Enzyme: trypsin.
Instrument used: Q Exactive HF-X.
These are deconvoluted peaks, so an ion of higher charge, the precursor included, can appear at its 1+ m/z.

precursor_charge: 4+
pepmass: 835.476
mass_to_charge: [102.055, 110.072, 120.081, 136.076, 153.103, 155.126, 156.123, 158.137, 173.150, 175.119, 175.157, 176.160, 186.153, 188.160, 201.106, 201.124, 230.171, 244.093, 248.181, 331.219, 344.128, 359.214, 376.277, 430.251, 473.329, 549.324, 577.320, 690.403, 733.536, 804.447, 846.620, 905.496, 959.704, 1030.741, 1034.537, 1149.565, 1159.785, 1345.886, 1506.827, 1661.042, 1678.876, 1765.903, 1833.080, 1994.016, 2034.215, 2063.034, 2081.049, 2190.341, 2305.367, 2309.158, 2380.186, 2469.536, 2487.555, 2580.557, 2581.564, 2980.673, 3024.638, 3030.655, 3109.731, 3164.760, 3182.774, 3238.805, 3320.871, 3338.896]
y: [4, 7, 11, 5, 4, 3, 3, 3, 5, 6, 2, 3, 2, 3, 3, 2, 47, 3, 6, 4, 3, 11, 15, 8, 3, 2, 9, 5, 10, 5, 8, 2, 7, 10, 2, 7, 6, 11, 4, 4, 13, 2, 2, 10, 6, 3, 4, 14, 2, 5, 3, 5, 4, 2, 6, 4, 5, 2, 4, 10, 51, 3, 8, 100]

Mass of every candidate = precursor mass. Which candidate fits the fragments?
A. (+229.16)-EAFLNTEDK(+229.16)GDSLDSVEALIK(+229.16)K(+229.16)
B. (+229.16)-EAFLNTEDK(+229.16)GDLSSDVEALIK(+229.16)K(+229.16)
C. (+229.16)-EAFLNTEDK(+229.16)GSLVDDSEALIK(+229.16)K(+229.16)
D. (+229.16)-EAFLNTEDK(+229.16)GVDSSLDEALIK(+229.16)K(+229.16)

(A)
Series b and y, matched ions: 27 for A, 24 for B, 21 for C and 21 for D.

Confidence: firm, 99%
Peak identities:
- E immonium, 102.055
- F immonium, 120.081
- intact tag, 230.171
- a1, 331.219
- b1, 359.214
- y1, 376.277
- b2, 430.251
- a3, 549.324
- b3, 577.320
- b4, 690.403
- y2, 733.536
- b5, 804.447
- y3, 846.620
- b6, 905.496
- y4, 959.704
- y5, 1030.741
- b7, 1034.537
- b8, 1149.565
- y6, 1159.785
- y8, 1345.886
- b9, 1506.827
- y11, 1661.042
- b11, 1678.876
- b12, 1765.903
- y13, 1833.080
- b14, 1994.016
- b15-H2O, 2063.034
- b15, 2081.049
- y14, 2190.341
- y15, 2305.367
- b17, 2309.158
- b18, 2380.186
- y21, 2980.673
- prec, 3338.896